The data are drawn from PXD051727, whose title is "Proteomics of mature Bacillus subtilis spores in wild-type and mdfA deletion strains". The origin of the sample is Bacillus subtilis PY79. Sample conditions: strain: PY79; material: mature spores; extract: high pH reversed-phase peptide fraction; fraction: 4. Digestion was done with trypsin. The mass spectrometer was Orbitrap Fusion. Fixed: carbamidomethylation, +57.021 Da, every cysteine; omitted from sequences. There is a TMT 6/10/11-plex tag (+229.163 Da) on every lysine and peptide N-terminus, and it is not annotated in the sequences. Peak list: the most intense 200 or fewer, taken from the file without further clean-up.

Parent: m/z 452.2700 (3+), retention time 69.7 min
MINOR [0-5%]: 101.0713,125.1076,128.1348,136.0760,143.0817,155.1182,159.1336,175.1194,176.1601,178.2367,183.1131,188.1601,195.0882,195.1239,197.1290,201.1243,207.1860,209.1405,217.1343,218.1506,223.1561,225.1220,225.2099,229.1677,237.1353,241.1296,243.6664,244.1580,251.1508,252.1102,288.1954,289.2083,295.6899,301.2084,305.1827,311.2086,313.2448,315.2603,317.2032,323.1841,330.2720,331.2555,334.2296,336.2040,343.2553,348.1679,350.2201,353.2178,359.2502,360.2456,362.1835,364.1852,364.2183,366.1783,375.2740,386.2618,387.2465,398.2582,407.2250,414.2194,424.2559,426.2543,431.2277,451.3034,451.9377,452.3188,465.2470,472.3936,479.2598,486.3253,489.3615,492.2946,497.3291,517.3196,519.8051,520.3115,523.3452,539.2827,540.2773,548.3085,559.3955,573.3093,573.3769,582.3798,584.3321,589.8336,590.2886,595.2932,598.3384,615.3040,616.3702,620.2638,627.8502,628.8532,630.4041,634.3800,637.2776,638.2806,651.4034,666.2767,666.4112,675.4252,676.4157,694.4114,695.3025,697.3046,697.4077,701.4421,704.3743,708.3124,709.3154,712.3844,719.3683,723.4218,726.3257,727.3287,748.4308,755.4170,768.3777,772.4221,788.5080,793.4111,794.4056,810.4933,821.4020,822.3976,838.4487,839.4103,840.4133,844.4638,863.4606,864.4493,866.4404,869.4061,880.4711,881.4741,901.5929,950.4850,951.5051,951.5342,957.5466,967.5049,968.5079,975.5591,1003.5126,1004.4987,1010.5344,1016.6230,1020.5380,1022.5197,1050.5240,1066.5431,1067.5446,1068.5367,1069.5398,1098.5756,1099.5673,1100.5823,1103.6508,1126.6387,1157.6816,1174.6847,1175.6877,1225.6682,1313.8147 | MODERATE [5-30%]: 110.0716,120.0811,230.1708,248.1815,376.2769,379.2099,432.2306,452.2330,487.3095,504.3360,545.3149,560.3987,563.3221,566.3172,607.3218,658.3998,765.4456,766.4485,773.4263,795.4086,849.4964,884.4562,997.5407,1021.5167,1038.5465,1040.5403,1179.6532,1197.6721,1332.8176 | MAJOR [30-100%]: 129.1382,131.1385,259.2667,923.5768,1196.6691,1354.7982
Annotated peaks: y1 (376.2769), y2 (489.3615), y3 (560.3987), y4 (697.4077), y5 (810.4933), y6 (923.5768), y7++ (519.8051), b1 (317.2032), b2 (432.2306), b3 (545.3149), b4 (658.3998), b5 (795.4086), b6 (866.4404), y1-NH3 (359.2502), b2-H2O (414.2194), a1 (289.2083), a3 (517.3196), a4 (630.4041), a6 (838.4487), precursor (1354.7982), LLD(na) internal (364.1852), intact tag (230.1708), reporter ion (128.1348), reporter ion (129.1382), reporter ion (131.1385)
Peptide call: SDLLDAIK plus a sodium ion in place of a proton (+21.982 Da), site not determined (confidence 0.90)